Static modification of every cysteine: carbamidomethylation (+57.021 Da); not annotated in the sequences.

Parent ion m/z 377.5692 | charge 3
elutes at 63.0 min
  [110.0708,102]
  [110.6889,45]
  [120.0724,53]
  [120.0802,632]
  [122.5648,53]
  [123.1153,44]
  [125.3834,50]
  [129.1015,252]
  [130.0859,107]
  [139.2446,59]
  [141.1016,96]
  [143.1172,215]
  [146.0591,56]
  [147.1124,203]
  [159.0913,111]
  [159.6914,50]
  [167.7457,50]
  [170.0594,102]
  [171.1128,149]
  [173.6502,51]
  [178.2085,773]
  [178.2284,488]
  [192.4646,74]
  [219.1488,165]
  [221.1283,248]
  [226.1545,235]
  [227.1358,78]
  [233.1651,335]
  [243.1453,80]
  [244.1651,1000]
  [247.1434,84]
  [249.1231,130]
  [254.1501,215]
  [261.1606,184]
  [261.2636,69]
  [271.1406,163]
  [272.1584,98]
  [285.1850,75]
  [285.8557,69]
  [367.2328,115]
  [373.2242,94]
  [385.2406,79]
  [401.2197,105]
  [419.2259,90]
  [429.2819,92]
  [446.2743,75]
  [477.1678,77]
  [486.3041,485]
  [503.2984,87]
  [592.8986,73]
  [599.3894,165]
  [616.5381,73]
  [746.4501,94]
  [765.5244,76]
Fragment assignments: 147.1124 y1 +K, 244.1651 y2 +P, 486.3041 y3 +K(+114.04), 599.3894 y4 +L, 746.4501 y5 +F, 171.1128 b2 +LG, 385.2406 b4 +LT, 129.1015 y1-H2O, 130.0859 y1-NH3, 226.1545 y2-H2O, 227.1358 y2-NH3, 367.2328 b4-H2O, 143.1172 a2, 254.1501 internal-GLT-H2O, 272.1584 internal-GLT, 419.2259 internal-GLTF, 503.2984 internal-FLK(+114.04), 120.0802 immonium F
Possible peptides: {"LGLTFLK(+114.04)PK": "firm, 99%"}
Explained intensity: 49%; Bonds covered: 6 of 8; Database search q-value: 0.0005; From protein: Tubulin-specific chaperone D (TBCD, Q9BTW9); Protein positions: 304-312

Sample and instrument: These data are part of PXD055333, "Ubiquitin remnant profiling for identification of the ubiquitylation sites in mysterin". Organism(s): Homo sapiens. Experimental condition: strain: HEK293T; material: cells; genotype: mysterin RING finger and ATPase mutant (H4014N/K2426A/K2775A) overexpression; extract: K-ε-GG ubiquitin remnant peptide enrichment. Proteins were digested with trypsin. Fragment spectra were generated by HCD and measured on Orbitrap Fusion Lumos.